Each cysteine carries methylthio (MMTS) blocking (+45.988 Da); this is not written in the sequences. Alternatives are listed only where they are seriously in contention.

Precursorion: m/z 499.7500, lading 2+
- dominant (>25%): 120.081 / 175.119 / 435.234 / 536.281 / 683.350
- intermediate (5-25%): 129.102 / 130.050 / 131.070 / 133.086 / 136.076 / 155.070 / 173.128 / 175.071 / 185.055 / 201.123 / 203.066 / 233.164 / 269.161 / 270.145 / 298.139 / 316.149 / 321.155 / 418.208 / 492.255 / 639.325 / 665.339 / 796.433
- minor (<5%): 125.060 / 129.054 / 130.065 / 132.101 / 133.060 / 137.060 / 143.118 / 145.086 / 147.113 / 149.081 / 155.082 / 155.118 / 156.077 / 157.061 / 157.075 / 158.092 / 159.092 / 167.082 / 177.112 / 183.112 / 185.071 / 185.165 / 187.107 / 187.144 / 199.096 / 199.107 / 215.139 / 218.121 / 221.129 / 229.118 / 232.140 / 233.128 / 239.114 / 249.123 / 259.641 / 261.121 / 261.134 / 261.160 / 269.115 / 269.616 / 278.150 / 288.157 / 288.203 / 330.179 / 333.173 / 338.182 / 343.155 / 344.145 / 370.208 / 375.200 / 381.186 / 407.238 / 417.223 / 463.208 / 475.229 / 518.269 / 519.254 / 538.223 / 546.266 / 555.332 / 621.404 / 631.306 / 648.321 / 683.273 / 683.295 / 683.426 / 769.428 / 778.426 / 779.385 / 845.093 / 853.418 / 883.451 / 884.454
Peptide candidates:
* DSLFTPYR (99%)
Theoretical neutral mass: 997.4869 Da | Organism: Marchantia polymorpha | Residues the ladder does not order: D1-S2
Fragment annotation:
imm(F): 120.081
imm(Y): 136.076
y1-NH3: 158.092
int. SL-CO: 173.128
a2: 175.071
y1: 175.119
int. SL-H2O: 183.112
b2-H2O: 185.055
int. TP: 199.107
int. SL: 201.123
b2: 203.066
int. FT-CO: 221.129
int. PY-CO: 233.128
int. LF-CO: 233.164
int. FT: 249.123
y4-H2O 2+: 259.641
int. PY: 261.121
int. LF: 261.160
a3: 288.157
b3-H2O: 298.139
b3: 316.149
y2-NH3: 321.155
y5-H2O 2+: 333.173
y2: 338.182
y3-H2O: 417.223
y3-NH3: 418.208
y3: 435.234
y4-H2O: 518.269
y4-NH3: 519.254
y4: 536.281
y5-H2O: 665.339
y5: 683.350
y6-H2O: 778.426
y6: 796.433

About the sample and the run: The biological material was derived from Marchantia polymorpha. For digestion, trypsin was used. Data were collected with HCD fragmentation on Orbitrap Exploris 480.